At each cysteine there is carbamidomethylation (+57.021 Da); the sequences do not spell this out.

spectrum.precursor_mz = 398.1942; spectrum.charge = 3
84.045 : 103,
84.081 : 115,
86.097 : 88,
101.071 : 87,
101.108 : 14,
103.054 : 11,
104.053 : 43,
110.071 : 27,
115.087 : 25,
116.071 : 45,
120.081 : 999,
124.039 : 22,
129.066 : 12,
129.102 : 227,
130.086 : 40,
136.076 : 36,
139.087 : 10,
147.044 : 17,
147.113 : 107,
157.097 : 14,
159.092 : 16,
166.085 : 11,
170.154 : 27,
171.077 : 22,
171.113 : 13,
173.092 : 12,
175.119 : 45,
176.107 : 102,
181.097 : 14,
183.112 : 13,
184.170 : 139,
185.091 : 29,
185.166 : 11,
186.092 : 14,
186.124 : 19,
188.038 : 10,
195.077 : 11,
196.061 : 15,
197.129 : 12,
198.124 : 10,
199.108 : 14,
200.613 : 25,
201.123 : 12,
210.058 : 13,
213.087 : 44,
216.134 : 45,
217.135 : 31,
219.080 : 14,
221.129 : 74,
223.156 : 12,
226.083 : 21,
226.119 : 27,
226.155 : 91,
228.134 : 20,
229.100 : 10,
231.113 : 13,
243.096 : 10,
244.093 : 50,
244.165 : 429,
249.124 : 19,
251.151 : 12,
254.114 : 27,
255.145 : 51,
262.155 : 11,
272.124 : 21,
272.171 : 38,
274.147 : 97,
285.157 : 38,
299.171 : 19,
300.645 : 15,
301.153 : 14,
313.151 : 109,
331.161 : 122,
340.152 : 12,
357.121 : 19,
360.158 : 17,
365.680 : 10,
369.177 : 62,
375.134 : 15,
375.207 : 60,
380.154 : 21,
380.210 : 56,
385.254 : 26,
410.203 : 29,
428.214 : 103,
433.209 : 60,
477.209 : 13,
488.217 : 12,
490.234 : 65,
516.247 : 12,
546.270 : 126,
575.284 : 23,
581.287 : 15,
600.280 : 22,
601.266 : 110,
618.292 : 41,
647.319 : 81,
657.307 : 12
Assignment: SKDPFQDMPK
Confidence: firm, 99%
Modifications: none
Molecular formula: C52H81N13O17S
Calculated mass: 1191.5594 Da
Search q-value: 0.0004
Protein: Probable elongation factor 1-gamma (eef-1G, P54412)
Species: Caenorhabditis elegans
Observed mass: 1191.561 Da
Residues whose order the peaks leave open: S1-K2
Fragment assignments: Q-NH3 immonium (84.045); K-NH3 immonium (84.081); Q immonium (101.071); K immonium (101.108); M immonium (104.053); F immonium (120.081); y(1)-H2O (129.102); y(1)-NH3 (130.086); y(1) (147.113); b(3)++ (166.085); int DP-CO (185.091); b(2)-H2O (198.124); b(2)-NH3 (199.108); int DP (213.087); b(2) (216.134); y(2)-H2O (226.155); int MP (229.100); int QD (244.093); y(2) (244.165); y(5)-H2O++ (300.645); b(3)-H2O (313.151); b(3) (331.161); int DPF (360.158); int QDM (375.134); y(3) (375.207); b(4)-H2O (410.203); b(4) (428.214); int DPFQ (488.217); y(4) (490.234); b(5) (575.284); y(5)-H2O (600.280); y(5)-NH3 (601.266); y(5) (618.292)

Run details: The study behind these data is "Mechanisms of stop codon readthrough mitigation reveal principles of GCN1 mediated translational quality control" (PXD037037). Species listed for the study: Caenorhabditis elegans and Homo sapiens. The sample was digested using trypsin. Fragment spectra were generated by HCD and measured on Q Exactive HF.